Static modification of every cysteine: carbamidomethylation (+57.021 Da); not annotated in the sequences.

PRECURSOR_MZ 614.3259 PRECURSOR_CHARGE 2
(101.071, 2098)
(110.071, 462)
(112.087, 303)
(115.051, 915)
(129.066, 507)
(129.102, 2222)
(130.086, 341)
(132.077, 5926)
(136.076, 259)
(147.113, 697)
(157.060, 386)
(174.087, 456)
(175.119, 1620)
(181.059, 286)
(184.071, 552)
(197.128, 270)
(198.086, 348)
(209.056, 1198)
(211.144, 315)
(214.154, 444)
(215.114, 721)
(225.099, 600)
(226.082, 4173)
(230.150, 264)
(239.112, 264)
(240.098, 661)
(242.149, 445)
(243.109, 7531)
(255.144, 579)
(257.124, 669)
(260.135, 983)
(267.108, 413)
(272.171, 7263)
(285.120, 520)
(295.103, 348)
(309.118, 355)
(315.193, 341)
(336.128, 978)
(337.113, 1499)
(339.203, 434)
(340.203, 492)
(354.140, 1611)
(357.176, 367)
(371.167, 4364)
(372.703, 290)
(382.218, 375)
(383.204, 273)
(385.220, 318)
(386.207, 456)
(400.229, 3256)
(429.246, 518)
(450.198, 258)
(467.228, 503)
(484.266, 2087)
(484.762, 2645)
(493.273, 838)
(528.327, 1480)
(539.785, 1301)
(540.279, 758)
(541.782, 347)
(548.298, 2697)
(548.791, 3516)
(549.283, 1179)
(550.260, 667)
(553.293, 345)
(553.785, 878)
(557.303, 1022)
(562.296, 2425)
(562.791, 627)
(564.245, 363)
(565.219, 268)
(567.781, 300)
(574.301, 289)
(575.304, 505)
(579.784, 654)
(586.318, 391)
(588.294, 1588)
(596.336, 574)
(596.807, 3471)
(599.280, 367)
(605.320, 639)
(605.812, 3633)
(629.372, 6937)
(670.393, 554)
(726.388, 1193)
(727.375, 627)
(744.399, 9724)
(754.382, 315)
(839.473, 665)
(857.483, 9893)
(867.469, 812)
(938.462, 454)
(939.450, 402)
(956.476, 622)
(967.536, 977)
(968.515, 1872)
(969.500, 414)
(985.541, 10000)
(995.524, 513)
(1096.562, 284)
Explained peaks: 175.119 -> y1; 272.171 -> y2; 400.229 -> y3; 528.327 -> y4; 629.372 -> y5; 315.193 -> y5 2+; 744.399 -> y6; 372.703 -> y6 2+; 857.483 -> y7; 429.246 -> y7 2+; 985.541 -> y8; 493.273 -> y8 2+; 557.303 -> y9 2+; 243.109 -> b2; 371.167 -> b3; 599.280 -> b5; 956.476 -> b8; 255.144 -> y2-NH3; 382.218 -> y3-H2O; 383.204 -> y3-NH3; 726.388 -> y6-H2O; 727.375 -> y6-NH3; 839.473 -> y7-H2O; 967.536 -> y8-H2O; 968.515 -> y8-NH3; 484.266 -> y8-H2O 2+; 484.762 -> y8-NH3 2+; 548.298 -> y9-H2O 2+; 548.791 -> y9-NH3 2+; 225.099 -> b2-H2O; 226.082 -> b2-NH3; 354.140 -> b3-NH3; 467.228 -> b4-NH3; 938.462 -> b8-H2O; 939.450 -> b8-NH3; 215.114 -> a2; 605.320 -> prec-H2O 2+; 605.812 -> prec-NH3 2+; 214.154 -> int QL-CO; 230.150 -> int TK; 242.149 -> int QL; 257.124 -> int QQ; 357.176 -> int QLD; 101.071 -> imm. Q; 112.087 -> imm. R-NH3
Shortlist:
1. NQQLDTKQPR [very strong, 99%]
Modifications: none | Explained intensity: 70% | Order not fixed by the main ion series: none

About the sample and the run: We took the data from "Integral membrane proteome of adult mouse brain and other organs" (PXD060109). Material from Mus musculus was analysed. The sample: genotype: wild type; material: skeletal muscle; extract: integral membrane fraction (carbonate-extracted); time: adult. Peptides were produced with trypsin as the protease.